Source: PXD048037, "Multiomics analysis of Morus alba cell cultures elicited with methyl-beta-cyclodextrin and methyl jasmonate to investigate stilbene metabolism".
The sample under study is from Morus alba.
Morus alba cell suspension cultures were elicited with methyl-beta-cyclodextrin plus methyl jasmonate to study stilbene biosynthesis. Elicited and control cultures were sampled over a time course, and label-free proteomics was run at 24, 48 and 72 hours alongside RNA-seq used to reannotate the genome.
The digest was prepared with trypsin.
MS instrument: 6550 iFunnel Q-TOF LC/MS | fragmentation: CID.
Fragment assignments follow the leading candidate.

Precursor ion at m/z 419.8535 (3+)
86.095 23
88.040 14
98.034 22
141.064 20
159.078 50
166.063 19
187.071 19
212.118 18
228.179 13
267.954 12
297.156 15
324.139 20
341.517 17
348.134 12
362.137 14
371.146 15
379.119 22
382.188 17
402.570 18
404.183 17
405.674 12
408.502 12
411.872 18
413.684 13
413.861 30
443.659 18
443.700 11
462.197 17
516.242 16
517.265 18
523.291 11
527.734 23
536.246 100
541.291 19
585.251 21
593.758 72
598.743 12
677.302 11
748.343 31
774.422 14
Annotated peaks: y3+ +DNR 404.18; y4+ +L 517.27; y5+ +C(+57.02) 677.30; y6+ +A 748.34; y8++ +WH 536.25; y9++ +D 593.76; b2+ +AD 187.07; b6++ 371.15; y8-NH3++ 527.73; y9-NH3++ 585.25; b6-H2O++ 362.14; a2+ 159.08; Imm-L/I 86.10; Imm-D 88.04
Proposed peptides:
1) ADWHAC(+57.02)LDNR - 99%
PTMs: carbamidomethylation on C6
Chemical formula: C52H76N18O17S
Calculated monoisotopic mass: 1256.5357 Da
Share of listed intensity explained: 50%
Backbone bonds with an ion: 6 of 9
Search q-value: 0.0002
From protein: Aconitate hydratase (L484_026617, W9T0N0)
Location: 451-460